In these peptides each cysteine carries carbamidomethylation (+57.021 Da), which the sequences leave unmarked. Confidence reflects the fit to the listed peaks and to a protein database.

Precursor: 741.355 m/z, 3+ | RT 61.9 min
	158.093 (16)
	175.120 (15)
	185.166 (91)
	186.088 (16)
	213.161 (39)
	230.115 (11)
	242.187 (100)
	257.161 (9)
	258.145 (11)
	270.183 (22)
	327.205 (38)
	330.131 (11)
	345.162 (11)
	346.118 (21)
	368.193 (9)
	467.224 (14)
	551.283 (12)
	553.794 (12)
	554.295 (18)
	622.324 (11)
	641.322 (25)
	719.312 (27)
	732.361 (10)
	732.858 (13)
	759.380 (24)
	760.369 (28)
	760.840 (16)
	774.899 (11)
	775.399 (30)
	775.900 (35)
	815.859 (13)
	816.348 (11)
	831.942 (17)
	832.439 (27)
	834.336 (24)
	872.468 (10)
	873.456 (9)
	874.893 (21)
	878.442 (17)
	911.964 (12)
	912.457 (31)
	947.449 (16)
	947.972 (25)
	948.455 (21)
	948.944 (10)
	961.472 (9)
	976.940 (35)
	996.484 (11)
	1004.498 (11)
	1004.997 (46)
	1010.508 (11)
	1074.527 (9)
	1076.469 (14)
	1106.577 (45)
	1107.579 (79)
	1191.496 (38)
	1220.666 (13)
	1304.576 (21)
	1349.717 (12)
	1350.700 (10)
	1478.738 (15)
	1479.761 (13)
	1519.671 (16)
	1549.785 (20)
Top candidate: K[+27.9949]LGFTQSQIDEIDHDYER
Confidence: high, 90%
Not ruled out: none
Formula: C96H144N26O35
Backbone bonds with an ion: 11 of 17
Protein match: Receptor-interacting serine/threonine-protein kinase 1 (RIPK1, Q13546)
Taxon: Homo sapiens
Order not fixed by the main ion series: K1-L2, T5-Q6, S7-Q8, E11-I12, H14-D15, Y16-E17
Assignments:
	158.093 (16) [y1-NH3]
	175.120 (15) [y1]
	185.166 (91) [none]
	186.088 (16) [none]
	213.161 (39) [none]
	230.115 (11) [none]
	242.187 (100) [a2]
	257.161 (9) [none]
	258.145 (11) [none]
	270.183 (22) [b2]
	327.205 (38) [b3]
	330.131 (11) [none]
	345.162 (11) [none]
	346.118 (21) [none]
	368.193 (9) [none]
	467.224 (14) [y3]
	551.283 (12) [none]
	553.794 (12) [none]
	554.295 (18) [none]
	622.324 (11) [none]
	641.322 (25) [none]
	719.312 (27) [y5]
	732.361 (10) [none]
	732.858 (13) [none]
	759.380 (24) [none]
	760.369 (28) [none]
	760.840 (16) [none]
	774.899 (11) [none]
	775.399 (30) [none]
	775.900 (35) [none]
	815.859 (13) [y13-NH3++]
	816.348 (11) [none]
	831.942 (17) [none]
	832.439 (27) [none]
	834.336 (24) [y6]
	872.468 (10) [none]
	873.456 (9) [none]
	874.893 (21) [y14++]
	878.442 (17) [none]
	911.964 (12) [none]
	912.457 (31) [none]
	947.449 (16) [none]
	947.972 (25) [none]
	948.455 (21) [none]
	948.944 (10) [none]
	961.472 (9) [none]
	976.940 (35) [y16++]
	996.484 (11) [none]
	1004.498 (11) [none]
	1004.997 (46) [none]
	1010.508 (11) [none]
	1074.527 (9) [none]
	1076.469 (14) [y8]
	1106.577 (45) [none]
	1107.579 (79) [none]
	1191.496 (38) [y9]
	1220.666 (13) [none]
	1304.576 (21) [y10]
	1349.717 (12) [none]
	1350.700 (10) [none]
	1478.738 (15) [none]
	1479.761 (13) [none]
	1519.671 (16) [y12]
	1549.785 (20) [none]

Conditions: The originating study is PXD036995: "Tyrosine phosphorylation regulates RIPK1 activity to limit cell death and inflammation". The origin of the sample is Homo sapiens. Recorded for this sample: strain: HEK293T; material: cells; genotype: overexpression of Flag-tagged human RIPK1; treatment: anti-Flag pull-down of Flag-RIPK1; extract: anti-Flag immunoprecipitate, in-gel tryptic digest. Cleavage enzyme: trypsin. MS2 spectra: HCD, acquired on Orbitrap Fusion.